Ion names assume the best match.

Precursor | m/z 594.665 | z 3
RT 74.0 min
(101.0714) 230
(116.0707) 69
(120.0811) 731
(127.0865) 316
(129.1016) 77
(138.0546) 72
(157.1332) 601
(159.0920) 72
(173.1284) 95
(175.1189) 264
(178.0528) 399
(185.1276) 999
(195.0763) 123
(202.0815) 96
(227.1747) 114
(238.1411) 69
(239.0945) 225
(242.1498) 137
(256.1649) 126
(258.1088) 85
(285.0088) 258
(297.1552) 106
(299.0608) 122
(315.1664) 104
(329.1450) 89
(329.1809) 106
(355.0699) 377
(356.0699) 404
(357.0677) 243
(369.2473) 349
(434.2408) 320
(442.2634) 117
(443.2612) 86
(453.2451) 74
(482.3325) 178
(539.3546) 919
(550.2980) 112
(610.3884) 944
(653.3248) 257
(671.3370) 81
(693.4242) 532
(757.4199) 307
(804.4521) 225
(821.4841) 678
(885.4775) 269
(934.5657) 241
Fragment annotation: 101.0714 -> immonium Q, 157.1332 -> a2, 185.1276 -> b2, 202.0815 -> int(NS), 227.1747 -> int(LL), 242.1498 -> int(LQ), 256.1649 -> y2, 258.1088 -> int(AEG), 297.1552 -> int(NSL-H2O), 315.1664 -> int(NSL), 369.2473 -> y3, 442.2634 -> int(SLLQ), 482.3325 -> y4, 539.3546 -> y5, 610.3884 -> y6, 653.3248 -> b7-H2O, 671.3370 -> b7, 693.4242 -> y7-CH4SO, 757.4199 -> y7, 821.4841 -> y8-CH4SO, 885.4775 -> y8, 934.5657 -> y9-CH4SO
Potential peptides:
#1 IAEGVNSLLQM(ox)AGLLAR(+10) [0.99]
PTMs: oxidation on M11 and a heavy SILAC label on R17 | Molecular formula: C70[13C]6H134N18[15N]4O24S | Calculated mass: 1780.9745 Da | Share of listed intensity explained: 60% | Bond coverage: 9 of 16 | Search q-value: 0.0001 | Taxon: Homo sapiens | Precursor neutral mass: 1780.973 Da

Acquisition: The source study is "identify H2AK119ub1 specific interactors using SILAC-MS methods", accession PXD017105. The biological source of the sample is Homo sapiens. Sample details: strain: HEK293T; material: nuclear extract pull-down; extract: mononucleosome pull-down, in-gel digest; bait: H2AK119ub1 mononucleosome and unmodified H2A mononucleosome mixed. Proteins were digested with trypsin. Note that the data were acquired on Q Exactive with HCD fragmentation.